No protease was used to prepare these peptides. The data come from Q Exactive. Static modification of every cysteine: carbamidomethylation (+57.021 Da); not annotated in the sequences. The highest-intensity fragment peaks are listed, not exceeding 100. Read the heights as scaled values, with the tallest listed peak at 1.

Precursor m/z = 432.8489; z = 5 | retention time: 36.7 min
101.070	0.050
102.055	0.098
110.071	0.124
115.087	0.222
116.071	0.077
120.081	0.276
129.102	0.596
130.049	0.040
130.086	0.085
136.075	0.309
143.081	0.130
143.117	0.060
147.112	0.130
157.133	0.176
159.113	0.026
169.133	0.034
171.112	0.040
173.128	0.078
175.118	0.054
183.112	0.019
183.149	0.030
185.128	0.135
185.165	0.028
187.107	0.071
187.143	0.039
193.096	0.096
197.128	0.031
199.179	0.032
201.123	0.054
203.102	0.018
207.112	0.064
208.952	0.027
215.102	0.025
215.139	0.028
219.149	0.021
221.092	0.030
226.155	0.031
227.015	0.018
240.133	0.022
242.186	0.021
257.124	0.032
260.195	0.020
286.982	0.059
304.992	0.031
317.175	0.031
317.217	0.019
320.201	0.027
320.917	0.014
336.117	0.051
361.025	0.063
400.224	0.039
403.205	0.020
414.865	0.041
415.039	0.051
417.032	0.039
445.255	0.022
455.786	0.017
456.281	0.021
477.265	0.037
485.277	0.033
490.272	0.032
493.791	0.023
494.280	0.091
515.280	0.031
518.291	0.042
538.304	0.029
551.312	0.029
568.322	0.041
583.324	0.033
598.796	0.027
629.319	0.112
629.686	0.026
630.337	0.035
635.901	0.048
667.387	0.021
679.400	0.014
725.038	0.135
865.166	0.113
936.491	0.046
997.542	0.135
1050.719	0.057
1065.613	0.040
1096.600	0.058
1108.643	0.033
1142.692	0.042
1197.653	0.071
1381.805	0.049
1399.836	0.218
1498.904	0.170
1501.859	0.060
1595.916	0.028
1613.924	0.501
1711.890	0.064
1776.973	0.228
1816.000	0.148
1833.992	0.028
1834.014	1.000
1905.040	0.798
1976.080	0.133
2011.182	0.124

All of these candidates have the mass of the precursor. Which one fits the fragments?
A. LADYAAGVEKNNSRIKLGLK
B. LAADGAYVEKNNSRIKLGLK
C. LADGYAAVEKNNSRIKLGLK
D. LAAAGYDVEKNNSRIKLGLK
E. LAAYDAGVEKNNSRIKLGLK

Best fit: D
The b and y ion matches total 10 for A, 11 for B, 10 for C, 14 for D and 11 for E.

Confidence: 99%
Annotated peaks: 147.112 -> y1, 260.195 -> y2, 317.217 -> y3, 159.113 -> y3^2, 1142.692 -> y10, 635.901 -> y11^2, 1399.836 -> y12, 1498.904 -> y13, 1613.924 -> y14, 1776.973 -> y15, 1834.014 -> y16, 1905.040 -> y17, 1976.080 -> y18, 185.128 -> b2, 129.102 -> y1-H2O, 130.086 -> y1-NH3, 242.186 -> y2-H2O, 1381.805 -> y12-H2O, 1595.916 -> y14-H2O, 1816.000 -> y16-H2O, 157.133 -> a2, 115.087 -> int. AA-CO, 143.081 -> int. AA, 143.117 -> int. LG-CO, 171.112 -> int. LG, 187.107 -> int. DV-CO, 193.096 -> int. GY-CO, 215.102 -> int. DV, 221.092 -> int. GY, 336.117 -> int. GYD, 102.055 -> imm. E, 136.075 -> imm. Y